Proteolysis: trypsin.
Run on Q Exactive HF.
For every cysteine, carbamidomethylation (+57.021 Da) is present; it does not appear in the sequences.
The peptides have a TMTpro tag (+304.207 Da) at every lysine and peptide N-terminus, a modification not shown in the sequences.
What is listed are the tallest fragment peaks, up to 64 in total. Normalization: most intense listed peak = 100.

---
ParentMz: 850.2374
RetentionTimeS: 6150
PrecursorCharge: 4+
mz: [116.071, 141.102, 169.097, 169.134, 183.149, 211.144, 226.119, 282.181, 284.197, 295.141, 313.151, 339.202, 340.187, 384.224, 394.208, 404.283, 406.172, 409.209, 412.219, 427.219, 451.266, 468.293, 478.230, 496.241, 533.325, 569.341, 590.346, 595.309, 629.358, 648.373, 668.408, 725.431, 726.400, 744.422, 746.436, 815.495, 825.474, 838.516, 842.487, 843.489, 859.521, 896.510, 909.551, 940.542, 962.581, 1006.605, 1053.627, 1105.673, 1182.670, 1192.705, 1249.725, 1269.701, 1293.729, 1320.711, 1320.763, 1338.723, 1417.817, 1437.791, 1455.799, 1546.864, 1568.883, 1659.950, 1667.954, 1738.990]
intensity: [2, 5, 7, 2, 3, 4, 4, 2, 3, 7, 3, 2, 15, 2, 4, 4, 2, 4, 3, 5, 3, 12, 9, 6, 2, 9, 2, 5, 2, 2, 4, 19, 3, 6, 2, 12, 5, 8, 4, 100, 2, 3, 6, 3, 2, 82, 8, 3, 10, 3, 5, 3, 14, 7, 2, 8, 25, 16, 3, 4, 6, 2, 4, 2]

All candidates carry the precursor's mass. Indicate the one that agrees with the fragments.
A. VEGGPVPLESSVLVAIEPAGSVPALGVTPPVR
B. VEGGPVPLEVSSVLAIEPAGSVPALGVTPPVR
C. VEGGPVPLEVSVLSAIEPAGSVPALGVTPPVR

A, sequence VEGGPVPLESSVLVAIEPAGSVPALGVTPPVR. Matched ions (b and y): 27 for A, 25 for B and 24 for C.

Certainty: very strong
Annotation:
  843.49 b6
  1006.61 y10
  1417.82 y15
  725.43 y7
  1437.79 b12-H2O
  340.19 int(PLE)
  815.50 a6
  468.29 y4
  1182.67 b9
  569.34 y5
  1338.72 b11-H2O
  1053.63 b8
  838.52 y8
  169.10 int(PA)
  1568.88 b13
  744.42 b5
  909.55 y9
  1249.73 y13
  141.10 int(PA-CO)
  427.22 int(PLES)
  825.47 b6-H2O
  226.12 int(PAG)
  404.28 b1
  1667.95 b14
  1546.86 y16
  211.14 int(PL)
  668.41 y6
  313.15 int(PAGS)
  940.54 b7
  1455.80 b12
  183.15 int(PL-CO)
  1269.70 b10
  1192.71 y12
  1105.67 y11
  412.22 int(PAGSV)
  284.20 int(LVA)
  451.27 y4-NH3
  533.33 b2
  629.36 b4-H2O
  1738.99 b15
  339.20 int(PALG)
  590.35 b3
  1320.76 y14
  282.18 int(PAL)
  1659.95 y17